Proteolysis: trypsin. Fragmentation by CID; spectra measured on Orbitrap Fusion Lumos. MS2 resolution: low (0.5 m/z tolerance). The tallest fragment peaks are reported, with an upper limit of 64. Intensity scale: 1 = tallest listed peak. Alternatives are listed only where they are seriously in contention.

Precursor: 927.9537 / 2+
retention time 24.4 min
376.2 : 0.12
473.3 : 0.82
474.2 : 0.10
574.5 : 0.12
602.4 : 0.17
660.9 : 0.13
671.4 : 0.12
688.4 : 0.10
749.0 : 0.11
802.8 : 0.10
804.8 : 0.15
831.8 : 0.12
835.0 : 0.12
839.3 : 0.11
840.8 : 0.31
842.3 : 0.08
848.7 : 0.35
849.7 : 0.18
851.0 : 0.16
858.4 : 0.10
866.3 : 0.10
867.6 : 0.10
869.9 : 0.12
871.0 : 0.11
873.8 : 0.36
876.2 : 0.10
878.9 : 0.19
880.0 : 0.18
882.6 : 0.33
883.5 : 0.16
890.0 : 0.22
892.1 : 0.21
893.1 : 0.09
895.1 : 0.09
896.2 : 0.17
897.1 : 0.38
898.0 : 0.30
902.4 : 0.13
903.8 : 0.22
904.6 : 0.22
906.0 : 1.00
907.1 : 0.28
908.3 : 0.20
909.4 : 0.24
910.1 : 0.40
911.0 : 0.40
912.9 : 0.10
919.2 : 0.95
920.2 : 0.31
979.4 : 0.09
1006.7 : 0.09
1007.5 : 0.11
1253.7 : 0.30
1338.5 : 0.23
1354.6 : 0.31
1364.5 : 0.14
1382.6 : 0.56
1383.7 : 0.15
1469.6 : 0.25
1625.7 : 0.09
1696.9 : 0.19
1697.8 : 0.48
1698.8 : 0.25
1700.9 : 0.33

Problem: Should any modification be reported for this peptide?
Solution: Yes, it carries a TMT 6/10/11-plex tag on the N-terminus, carbamidomethylation on C4, carbamidomethylation on C7 and a TMT 6/10/11-plex tag on K11.

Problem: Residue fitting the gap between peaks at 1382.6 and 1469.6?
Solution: The step is 87.0; serine (S) has residue mass 87.0 and matches it.

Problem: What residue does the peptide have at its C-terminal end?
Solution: That is lysine (K).

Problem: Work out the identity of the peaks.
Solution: 376.2 [y1], 473.3 [y2 or b2], 574.5 [y3], 602.4 [b3], 671.4 [y4-NH3], 688.4 [y4], 848.7 [y5], 849.7 [y5+i], 858.4 [b5-H2O], 919.2 [precursor-H2O^2], 979.4 [y6], 1007.5 [b6], 1253.7 [y8], 1364.5 [b9-H2O or y9-H2O], 1382.6 [y9], 1383.7 [y9+i], 1469.6 [y10]

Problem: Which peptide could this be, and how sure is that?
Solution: (tmt)-RSEC(cam)NMC(cam)NTPK(tmt) (0.99)

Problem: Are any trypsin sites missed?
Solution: 1 missed: after R1.

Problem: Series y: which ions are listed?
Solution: y1, y3, y4, y5, y6, y8, y9 and y10.

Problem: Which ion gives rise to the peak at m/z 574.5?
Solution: m/z 574.5 corresponds to y3, i.e. the last 3 residues (TPK), charge 1+.

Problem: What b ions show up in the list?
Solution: b3 and b6.